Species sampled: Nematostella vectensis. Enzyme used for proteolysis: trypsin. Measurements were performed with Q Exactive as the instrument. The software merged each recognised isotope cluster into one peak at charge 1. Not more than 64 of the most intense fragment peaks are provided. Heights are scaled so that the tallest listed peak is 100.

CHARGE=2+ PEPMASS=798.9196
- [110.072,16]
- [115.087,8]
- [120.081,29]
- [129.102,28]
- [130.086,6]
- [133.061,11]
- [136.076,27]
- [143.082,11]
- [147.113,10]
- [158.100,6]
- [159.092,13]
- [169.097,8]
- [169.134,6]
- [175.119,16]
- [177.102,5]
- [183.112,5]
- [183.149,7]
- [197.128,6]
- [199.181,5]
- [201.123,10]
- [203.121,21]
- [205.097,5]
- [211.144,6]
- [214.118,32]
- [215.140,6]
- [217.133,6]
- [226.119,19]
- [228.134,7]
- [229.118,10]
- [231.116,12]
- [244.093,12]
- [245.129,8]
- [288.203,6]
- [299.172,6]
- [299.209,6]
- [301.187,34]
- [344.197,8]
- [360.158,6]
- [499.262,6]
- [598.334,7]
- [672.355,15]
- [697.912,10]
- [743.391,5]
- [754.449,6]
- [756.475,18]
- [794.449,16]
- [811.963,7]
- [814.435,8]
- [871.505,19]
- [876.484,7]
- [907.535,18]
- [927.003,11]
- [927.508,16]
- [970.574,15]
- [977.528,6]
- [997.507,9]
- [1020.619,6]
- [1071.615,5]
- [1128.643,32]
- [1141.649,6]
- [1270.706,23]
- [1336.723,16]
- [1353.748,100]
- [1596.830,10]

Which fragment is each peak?
y1 +R at 175.12; y2 +L at 288.20; y7 at 756.48; y8 +D at 871.51; y9 +V at 970.57; y10 +T at 1071.62; y11 +G at 1128.64; y13 +PQ at 1353.75; b2 +DQ at 244.09; y13-17 at 1336.72; prec at 1596.83; int. LNA at 299.17

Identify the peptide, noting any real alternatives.
DQPQGTVDGLLNALR 0.99

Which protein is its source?
CYRIA/CYRIB Rac1 binding domain-containing protein (NEMVEDRAFT_v1g237060, A7SA43), residues 291 to 305.